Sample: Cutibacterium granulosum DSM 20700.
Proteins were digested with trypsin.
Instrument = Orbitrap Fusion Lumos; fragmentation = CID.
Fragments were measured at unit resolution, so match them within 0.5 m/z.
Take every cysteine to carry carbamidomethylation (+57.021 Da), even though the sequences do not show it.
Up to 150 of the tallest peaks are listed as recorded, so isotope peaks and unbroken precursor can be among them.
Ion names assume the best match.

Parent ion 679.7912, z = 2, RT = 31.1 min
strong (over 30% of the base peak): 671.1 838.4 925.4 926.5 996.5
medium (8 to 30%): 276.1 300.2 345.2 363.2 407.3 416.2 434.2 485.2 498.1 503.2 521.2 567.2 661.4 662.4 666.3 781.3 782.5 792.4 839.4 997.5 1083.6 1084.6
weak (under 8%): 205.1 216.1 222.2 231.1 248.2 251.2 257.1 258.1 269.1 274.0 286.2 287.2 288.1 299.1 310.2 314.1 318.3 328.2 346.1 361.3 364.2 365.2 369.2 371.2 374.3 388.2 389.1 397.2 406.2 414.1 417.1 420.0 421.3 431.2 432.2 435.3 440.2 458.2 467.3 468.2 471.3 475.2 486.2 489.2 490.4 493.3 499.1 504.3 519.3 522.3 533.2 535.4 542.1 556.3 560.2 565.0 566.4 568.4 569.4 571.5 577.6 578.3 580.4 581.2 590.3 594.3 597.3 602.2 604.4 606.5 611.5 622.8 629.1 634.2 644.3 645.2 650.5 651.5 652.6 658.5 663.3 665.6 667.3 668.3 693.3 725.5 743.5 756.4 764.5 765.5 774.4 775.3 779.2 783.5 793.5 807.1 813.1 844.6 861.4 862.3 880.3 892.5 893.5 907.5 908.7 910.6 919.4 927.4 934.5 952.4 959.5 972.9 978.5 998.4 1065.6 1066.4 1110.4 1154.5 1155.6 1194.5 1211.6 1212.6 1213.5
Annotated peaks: 407.3 is y3, 567.2 is y4, 666.3 is y5, 781.3 is y6, 838.4 is y7, 925.4 is y8, 996.5 is y9, 1083.6 is y10, 1154.5 is y11, 1211.6 is y12, 205.1 is b2, 363.2 is b4, 434.2 is b5, 521.2 is b6, 693.3 is b8, 792.4 is b9, 952.4 is b10, 1212.6 is b12, 978.5 is y9-H2O, 345.2 is b4-H2O, 416.2 is b5-H2O, 503.2 is b6-H2O, 560.2 is b7-H2O, 774.4 is b9-H2O, 248.2 is a3, 406.2 is a5, 493.3 is a6, 276.1 is b3 or y2, 671.1 is prec-H2O++, 364.2 is b4 iso1, 417.1 is b5-H2O iso1, 435.3 is b5 iso1, 504.3 is b6-H2O iso1, 522.3 is b6 iso1, 568.4 is y4 iso1, 667.3 is y5 iso1, 775.3 is b9-H2O iso1, 793.5 is b9 iso1, 839.4 is y7 iso1, 926.5 is y8 iso1, 997.5 is y9 iso1, 1084.6 is y10 iso1, 1155.6 is y11 iso1, 1213.5 is b12 iso1
Rank 1: FGASASGDVCMEK, confident, 99%
Modifications: only the fixed ones
Formula: C55H87N15O21S2
Theoretical neutral mass: 1357.5642 Da
Mass error: +2.7 ppm
Observed mass: 1357.568 Da